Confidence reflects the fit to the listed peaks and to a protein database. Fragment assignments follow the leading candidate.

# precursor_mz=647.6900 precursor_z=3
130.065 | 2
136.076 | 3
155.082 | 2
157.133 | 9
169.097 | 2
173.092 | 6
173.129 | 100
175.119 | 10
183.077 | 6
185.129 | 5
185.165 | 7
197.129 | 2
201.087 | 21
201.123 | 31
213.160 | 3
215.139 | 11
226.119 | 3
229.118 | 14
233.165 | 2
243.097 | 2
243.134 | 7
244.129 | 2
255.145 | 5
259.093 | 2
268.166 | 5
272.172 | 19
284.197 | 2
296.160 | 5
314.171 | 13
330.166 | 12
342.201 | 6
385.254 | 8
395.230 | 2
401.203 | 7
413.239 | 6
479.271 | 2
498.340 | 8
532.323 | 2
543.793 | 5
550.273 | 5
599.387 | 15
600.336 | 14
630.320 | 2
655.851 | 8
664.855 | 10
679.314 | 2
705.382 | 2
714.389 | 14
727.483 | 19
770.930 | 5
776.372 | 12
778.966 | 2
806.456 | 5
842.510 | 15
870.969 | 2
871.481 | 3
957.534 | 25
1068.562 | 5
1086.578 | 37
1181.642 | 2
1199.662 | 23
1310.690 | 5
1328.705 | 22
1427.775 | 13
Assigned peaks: 175.119 -> y1 +R; 272.172 -> y2 +P; 385.254 -> y3 +I; 498.340 -> y4 +I; 599.387 -> y5 +T; 727.483 -> y6 +K; 842.510 -> y7 +D; 957.534 -> y8 +D; 479.271 -> y8(2+); 1086.578 -> y9 +E; 543.793 -> y9(2+); 1199.662 -> y10 +I; 600.336 -> y10(2+); 1328.705 -> y11 +E; 664.855 -> y11(2+); 1427.775 -> y12 +V; 714.389 -> y12(2+); 770.930 -> y13(2+) +I; 806.456 -> y14(2+) +A; 870.969 -> y15(2+) +E; 201.123 -> b2 +SI; 330.166 -> b3 +E; 401.203 -> b4 +A; 255.145 -> y2-NH3; 1068.562 -> y9-H2O; 1181.642 -> y10-H2O; 1310.690 -> y11-H2O; 655.851 -> y11-H2O(2+); 705.382 -> y12-H2O(2+); 173.129 -> a2; 157.133 -> internal AI-CO; 173.092 -> internal EA-CO; 183.077 -> internal EA-H2O; 185.129 -> internal AI; 185.165 -> internal IV-CO; 197.129 -> internal TI-H2O; 201.087 -> internal EA; 213.160 -> internal IV; 215.139 -> internal TI; 229.118 -> internal VE; 243.134 -> internal IE; 244.129 -> internal DK; 284.197 -> internal AIV; 296.160 -> internal IEA-H2O; 314.171 -> internal IEA; 342.201 -> internal IVE; 413.239 -> internal EAIV
Likeliest peptide: SIEAIVEIEDDKTIIPR
How sure: 99%
Also possible: none
Modified residues: none; Bond coverage: 15 of 16; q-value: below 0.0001; Source protein: Mce/MlaD domain-containing protein (KK1_003069, A0A151SPZ3)

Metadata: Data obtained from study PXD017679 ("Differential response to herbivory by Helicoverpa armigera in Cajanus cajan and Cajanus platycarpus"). The sample was prepared from Cajanus cajan. Experimental condition: material: leaf. Proteins were cut into peptides with trypsin. These spectra were measured on Q Exactive HF.